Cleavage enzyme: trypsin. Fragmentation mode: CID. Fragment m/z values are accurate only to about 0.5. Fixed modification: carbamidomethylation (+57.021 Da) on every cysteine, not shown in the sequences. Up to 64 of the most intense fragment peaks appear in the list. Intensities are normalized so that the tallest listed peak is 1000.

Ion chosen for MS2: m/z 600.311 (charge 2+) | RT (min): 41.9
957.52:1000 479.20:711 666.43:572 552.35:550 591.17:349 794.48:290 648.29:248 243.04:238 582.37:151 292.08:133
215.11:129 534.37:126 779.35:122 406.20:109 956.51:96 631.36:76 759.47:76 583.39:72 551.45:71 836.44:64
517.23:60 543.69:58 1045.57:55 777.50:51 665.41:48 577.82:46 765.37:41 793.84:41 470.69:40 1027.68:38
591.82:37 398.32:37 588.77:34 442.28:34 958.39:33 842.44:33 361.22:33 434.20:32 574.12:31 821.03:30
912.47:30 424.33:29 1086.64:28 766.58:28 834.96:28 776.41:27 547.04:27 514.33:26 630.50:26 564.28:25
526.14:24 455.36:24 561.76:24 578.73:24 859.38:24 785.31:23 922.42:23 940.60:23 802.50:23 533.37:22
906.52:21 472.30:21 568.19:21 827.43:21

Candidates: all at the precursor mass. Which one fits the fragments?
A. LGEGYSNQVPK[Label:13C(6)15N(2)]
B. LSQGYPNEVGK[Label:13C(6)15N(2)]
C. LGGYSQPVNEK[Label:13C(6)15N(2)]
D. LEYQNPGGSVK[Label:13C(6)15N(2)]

Best fit: D
How many b and y ions match? 4 for A, 3 for B, 6 for C and 16 for D.

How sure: 99%
Labelled peaks: y4 = 398.32, y5 = 455.36, y6 = 552.35, y7 = 666.43, y8 = 794.48, y9 = 957.52, y9^2 = 479.20, y10 = 1086.64, b2 = 243.04, b3 = 406.20, b5 = 648.29, b7 = 802.50, b8 = 859.38, b10 = 1045.57, y8-H2O = 776.41, y8-NH3 = 777.50, b4-NH3 = 517.23, b5-NH3 = 631.36, b7-NH3 = 785.31, b8-NH3 = 842.44, a2 = 215.11, b4 or y6-H2O = 534.37, precursor-H2O^2 = 591.17, y9 iso1 = 958.39